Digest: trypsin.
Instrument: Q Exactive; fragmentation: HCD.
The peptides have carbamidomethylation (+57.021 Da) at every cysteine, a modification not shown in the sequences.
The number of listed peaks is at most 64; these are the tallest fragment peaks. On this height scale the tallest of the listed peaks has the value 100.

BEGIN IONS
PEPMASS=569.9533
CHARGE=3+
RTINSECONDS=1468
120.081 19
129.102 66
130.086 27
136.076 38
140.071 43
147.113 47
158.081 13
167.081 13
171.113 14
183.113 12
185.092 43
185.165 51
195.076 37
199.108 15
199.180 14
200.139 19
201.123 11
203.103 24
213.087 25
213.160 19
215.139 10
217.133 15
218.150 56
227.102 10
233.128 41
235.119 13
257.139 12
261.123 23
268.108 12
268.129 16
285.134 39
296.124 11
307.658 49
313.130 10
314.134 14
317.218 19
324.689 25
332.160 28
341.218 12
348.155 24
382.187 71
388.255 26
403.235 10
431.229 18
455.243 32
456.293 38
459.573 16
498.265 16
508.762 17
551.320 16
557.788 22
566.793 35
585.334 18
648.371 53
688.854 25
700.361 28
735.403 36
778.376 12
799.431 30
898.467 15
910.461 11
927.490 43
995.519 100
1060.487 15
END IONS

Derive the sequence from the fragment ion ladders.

The precursor is at m/z 569.9533, its charge is 3+, and its neutral mass is 1706.838 Da.

For the y series, read from the C-terminus and start from water plus a proton (19.018):
y1 147.113: +128.095 = K
y2 218.150: +71.037 = A
y3 317.218: +99.068 = V
y4 388.255: +71.037 = A
y5 551.320: +163.065 = Y
y6 648.371: +97.051 = P
y7 735.403: +87.032 = S
y8 898.467: +163.064 = Y
y9 995.519: +97.052 = P
Mass difference, last y ion to MH+: 712.33 = a gap of unknown composition

These steps get as far as <712.33>PYSPYAVAK, leaving the gaps open.

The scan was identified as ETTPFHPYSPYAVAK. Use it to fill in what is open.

ETTPFH accounts for the 712.33 gap (calc. 712.318).
Total: 1706.830 Da calculated, 1706.838 Da from the precursor.

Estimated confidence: 99%
Annotated peaks: 120.08 immonium F; 129.10 y1-18; 130.09 y1-17; 136.08 immonium Y; 147.11 y1; 167.08 int. SP-18; 171.11 int. AV; 185.09 int. SP; 199.11 int. TP; 200.14 y2-18; 201.12 y2-17; 203.10 a2; 213.09 b2-18; 218.15 y2; 233.13 int. PY-28; 235.12 int. HP; 257.14 int. FH-28; 261.12 int. PY; 285.13 int. FH; 314.13 b3-18; 317.22 y3; 324.69 y6(2+); 332.16 int. PYA; 348.16 int. PYS; 382.19 int. PFH; 388.26 y4; 431.23 int. PYAV; 459.57 y12(3+); 498.27 y9(2+); 551.32 y5; 557.79 y10-18(2+); 566.79 y10(2+); 648.37 y6; 688.85 y12(2+); 735.40 y7; 898.47 y8; 995.52 y9